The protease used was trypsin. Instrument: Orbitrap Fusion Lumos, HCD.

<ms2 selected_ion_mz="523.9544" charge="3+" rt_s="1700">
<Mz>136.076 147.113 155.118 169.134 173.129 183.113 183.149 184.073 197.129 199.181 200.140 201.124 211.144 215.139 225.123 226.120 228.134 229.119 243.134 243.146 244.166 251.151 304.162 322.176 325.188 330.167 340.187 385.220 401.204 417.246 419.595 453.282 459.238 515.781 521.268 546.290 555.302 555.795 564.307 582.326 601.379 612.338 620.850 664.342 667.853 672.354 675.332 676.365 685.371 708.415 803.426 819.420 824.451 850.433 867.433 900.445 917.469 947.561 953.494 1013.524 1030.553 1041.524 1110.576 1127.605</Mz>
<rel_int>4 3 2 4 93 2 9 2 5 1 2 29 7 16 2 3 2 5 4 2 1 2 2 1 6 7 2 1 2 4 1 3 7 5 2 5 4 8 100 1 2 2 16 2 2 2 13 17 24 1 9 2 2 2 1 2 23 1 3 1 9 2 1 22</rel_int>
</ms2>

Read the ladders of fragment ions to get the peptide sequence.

Precursor m/z 523.9544, charge 3+, neutral mass 1568.841 Da.

In the y series, reading runs from the C-terminus and begins at water plus a proton (19.018):
y2 304.162: +285.144 = a gap that may be E + R, or V + W (this step gives no order)
y3 417.246: +113.084 = L/I
y4 546.290: +129.044 = E
y5 675.332: +129.042 = E
y6 803.426: +128.094 = K
y7 917.469: +114.043 = N
y8 1030.553: +113.084 = L/I
y9 1127.605: +97.052 = P
Whole peptide (MH+) minus the last y ion: 442.24 = an unresolved gap

b ions: N-terminus first, starting mass one proton (1.007):
b2 201.124: +200.117 = a gap that may be L/I + S, or T + V (this step gives no order)
b3 330.167: +129.043 = E

Joining the ladders at b 330.167 and y 1127.605: 113.08 = L/I

Partial sequence: [200.117]ELPLNKEEL[285.144]. Mass does not tell L from I, so L stands for either.

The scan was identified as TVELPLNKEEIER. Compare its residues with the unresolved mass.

200.117 = TV (calculated 200.116)
285.144 = ER (calculated 285.144)
Calculated mass 1568.841 Da; observed 1568.841 Da.

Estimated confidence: 99%
Annotation: a2 173.129 | b2-H2O 183.113 | int LP-CO 183.149 | int LN-CO 200.140 | b2 201.124 | int LP 211.144 | int EL-CO 215.139 | int EL-H2O 225.123 | int LN 228.134 | int VE 229.119 | int EL 243.134 | int NK 243.146 | y2 304.162 | int ELP-H2O 322.176 | int PLN 325.188 | b3 330.167 | int ELP 340.187 | y3 417.246 | int PLNK 453.282 | y7++ 459.238 | y8++ 515.781 | y4 546.290 | y9-H2O++ 555.302 | y9-NH3++ 555.795 | y9++ 564.307 | int PLNKE 582.326 | y10-NH3++ 612.338 | y10++ 620.850 | y5 675.332 | y11-H2O++ 676.365 | y11++ 685.371 | y6 803.426 | y7-NH3 900.445 | y7 917.469 | y8-NH3 1013.524 | y8 1030.553 | y9-NH3 1110.576 | y9 1127.605